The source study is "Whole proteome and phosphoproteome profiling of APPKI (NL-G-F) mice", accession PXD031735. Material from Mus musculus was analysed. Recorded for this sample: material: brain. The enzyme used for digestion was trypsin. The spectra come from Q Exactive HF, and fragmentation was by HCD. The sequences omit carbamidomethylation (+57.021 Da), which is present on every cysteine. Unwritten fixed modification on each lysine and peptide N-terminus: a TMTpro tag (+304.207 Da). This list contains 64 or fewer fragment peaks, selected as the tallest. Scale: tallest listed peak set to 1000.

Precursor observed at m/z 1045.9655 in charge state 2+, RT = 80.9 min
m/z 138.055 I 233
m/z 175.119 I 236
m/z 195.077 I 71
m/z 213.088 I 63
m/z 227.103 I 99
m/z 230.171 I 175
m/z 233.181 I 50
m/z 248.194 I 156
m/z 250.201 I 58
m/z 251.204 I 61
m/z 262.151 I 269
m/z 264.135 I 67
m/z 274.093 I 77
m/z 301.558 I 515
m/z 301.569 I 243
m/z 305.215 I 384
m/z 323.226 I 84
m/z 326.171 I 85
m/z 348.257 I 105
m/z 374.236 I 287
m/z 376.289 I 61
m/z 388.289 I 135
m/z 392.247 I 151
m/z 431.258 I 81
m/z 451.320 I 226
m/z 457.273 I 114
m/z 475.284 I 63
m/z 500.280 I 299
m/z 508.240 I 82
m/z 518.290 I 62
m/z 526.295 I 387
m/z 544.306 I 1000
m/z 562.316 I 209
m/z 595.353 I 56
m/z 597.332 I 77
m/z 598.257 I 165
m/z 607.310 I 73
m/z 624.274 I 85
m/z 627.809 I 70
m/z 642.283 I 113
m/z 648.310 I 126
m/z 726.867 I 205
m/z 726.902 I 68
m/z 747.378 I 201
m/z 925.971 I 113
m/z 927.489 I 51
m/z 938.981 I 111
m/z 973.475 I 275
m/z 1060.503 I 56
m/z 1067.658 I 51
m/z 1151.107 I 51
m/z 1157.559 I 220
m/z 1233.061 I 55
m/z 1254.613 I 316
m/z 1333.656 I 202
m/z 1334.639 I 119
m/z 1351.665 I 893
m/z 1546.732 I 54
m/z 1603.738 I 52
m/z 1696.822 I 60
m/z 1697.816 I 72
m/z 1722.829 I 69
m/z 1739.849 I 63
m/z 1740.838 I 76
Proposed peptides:
#1 ST[+79.9663]S[+79.9663]PPPSPEVWAESR [65%]
#2 S[+79.9663]TS[+79.9663]PPPSPEVWAESR [35%]
From protein: Dematin (Dmtn, Q9WV69)
Taxon: Mus musculus
Peaks accounted for for the leading candidate: 175.119 y1; 262.151 y2; 305.215 whole tag; 326.171 internal-PEV; 392.247 b1; 475.284 b2-H3PO4; 508.240 internal-PPSPE; 607.310 internal-PPSPEV; 627.809 y11²⁺; 642.283 b3-H3PO4; 648.310 y5; 747.378 y6; 973.475 y8; 1060.503 y9; 1157.559 y10; 1254.613 y11; 1333.656 y12-H2O; 1334.639 y12-NH3; 1351.665 y12